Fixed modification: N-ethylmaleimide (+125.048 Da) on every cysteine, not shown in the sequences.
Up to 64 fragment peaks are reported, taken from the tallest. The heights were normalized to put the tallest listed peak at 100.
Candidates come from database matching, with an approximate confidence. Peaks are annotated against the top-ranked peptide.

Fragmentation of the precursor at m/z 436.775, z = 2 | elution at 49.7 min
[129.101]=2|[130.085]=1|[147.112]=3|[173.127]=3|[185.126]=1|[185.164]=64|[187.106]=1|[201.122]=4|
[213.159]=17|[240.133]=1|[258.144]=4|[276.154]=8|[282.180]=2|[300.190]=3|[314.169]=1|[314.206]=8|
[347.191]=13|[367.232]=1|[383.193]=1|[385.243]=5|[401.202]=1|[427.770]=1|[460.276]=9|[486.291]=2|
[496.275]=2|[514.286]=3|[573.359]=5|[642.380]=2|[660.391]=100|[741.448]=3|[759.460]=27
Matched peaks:
129.101 → y1-H2O
130.085 → y1-NH3
147.112 → y1
173.127 → internal SL-CO
185.126 → internal LA
185.164 → a2
187.106 → internal VS
201.122 → internal SL
213.159 → b2
258.144 → y2-H2O
276.154 → y2
282.180 → b3-H2O
300.190 → b3
314.169 → internal LAE
314.206 → internal SLL
347.191 → y3
385.243 → internal SLLA
427.770 → precursor-H2O(2+)
460.276 → y4
573.359 → y5
642.380 → y6-H2O
660.391 → y6
741.448 → y7-H2O
759.460 → y7
Best match: IVSLLAEK - 99%
Modifications: none; Elemental formula: C40H73N9O12; Backbone bonds with an ion: 7 of 7; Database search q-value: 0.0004

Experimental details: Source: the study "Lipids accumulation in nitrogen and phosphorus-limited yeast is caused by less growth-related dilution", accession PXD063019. Species in the dataset: Yarrowia lipolytica and Rhodotorula toruloides. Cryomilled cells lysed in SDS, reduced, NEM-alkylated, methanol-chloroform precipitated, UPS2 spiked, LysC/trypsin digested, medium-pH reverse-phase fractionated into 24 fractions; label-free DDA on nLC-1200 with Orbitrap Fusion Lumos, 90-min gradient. Experimental condition: strain: IFO0880; material: cells; method: label-free data-dependent acquisition, Orbitrap Fusion Lumos. The protease here was trypsin. Spectra were acquired by HCD fragmentation.